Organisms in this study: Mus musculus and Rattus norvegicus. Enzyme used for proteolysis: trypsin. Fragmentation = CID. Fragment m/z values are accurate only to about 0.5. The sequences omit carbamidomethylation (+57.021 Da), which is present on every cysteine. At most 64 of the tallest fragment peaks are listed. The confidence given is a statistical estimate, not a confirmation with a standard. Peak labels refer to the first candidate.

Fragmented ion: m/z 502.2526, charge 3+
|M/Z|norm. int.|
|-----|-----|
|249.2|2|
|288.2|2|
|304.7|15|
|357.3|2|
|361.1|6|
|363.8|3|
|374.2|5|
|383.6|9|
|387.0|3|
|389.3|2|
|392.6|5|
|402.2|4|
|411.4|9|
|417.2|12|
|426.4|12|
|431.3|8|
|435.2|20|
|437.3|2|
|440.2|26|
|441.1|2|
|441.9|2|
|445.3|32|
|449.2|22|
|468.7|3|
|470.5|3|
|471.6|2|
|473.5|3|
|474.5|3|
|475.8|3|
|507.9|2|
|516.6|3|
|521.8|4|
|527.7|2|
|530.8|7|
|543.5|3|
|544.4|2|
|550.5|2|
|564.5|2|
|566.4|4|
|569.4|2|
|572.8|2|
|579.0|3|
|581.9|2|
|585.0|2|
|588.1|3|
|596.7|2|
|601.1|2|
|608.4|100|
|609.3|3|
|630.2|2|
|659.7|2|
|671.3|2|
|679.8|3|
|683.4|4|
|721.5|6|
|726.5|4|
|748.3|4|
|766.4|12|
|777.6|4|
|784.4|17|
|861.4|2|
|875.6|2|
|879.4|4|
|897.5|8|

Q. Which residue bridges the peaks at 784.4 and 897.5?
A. They sit 113.1 apart, and that matches leucine or isoleucine (L/I) (residue mass 113.1).

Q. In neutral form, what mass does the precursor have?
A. 1503.736 Da = 3 × (m/z − 1.00728).

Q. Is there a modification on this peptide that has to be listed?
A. No, nothing to report.

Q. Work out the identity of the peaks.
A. 374.2 y3; 445.3 y4; 608.4 y5; 304.7 y5²⁺; 721.5 y6; 437.3 b4; 683.4 b6; 784.4 b7; 897.5 b8; 449.2 b8²⁺; 530.8 b9²⁺; 566.4 b10²⁺; 357.3 y3-NH3; 766.4 b7-H2O; 383.6 b7-H2O²⁺; 879.4 b8-H2O; 440.2 b8-H2O²⁺ or y11³⁺; 609.3 y5+i

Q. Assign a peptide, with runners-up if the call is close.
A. EGHLMDTLYAQVK (firm)